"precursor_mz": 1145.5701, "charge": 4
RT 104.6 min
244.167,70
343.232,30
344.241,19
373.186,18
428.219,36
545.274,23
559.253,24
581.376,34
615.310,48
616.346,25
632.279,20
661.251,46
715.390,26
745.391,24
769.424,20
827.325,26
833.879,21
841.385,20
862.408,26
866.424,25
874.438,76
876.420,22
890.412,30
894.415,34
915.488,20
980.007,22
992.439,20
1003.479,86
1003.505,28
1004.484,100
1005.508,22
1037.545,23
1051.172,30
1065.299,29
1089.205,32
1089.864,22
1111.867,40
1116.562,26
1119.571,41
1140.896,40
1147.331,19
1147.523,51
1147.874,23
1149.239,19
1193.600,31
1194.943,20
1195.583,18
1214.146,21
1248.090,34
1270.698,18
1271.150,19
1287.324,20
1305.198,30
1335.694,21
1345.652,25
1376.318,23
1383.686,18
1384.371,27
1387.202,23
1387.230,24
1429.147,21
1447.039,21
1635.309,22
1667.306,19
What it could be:
#1 EGIQWEFIDFGMDLQAC[Carbamidomethyl]IDLIEKPMGILSILEEEC[Carbamidomethyl]IVPK - 90%
Mods: carbamidomethylation on C17 and carbamidomethylation on C35
Chemical formula: C206H324N46O63S4
Precursor mass error: +1.5 ppm
Intensity explained: 30%
Order not shown by the fragments: E1-Q4, W5-F7, D9-I27, L28-I30, L31-E32, C35-I36, P38-K39
Peak identities: 244.167 y2; 343.232 y3; 428.219 b4; 616.346 y5; 715.390 y12²⁺; 745.391 y6; 862.408 a7; 874.438 y7; 890.412 b7; 1003.479 b8; 1004.484 b8 13C; 1116.562 y9; 1667.306 b29-NH3²⁺

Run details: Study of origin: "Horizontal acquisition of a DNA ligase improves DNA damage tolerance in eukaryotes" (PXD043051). Taxonomy: Adineta vaga. Recorded for this sample: material: whole animal soluble protein extract. Proteins were proteolysed with trypsin. Which instrument? timsTOF Pro.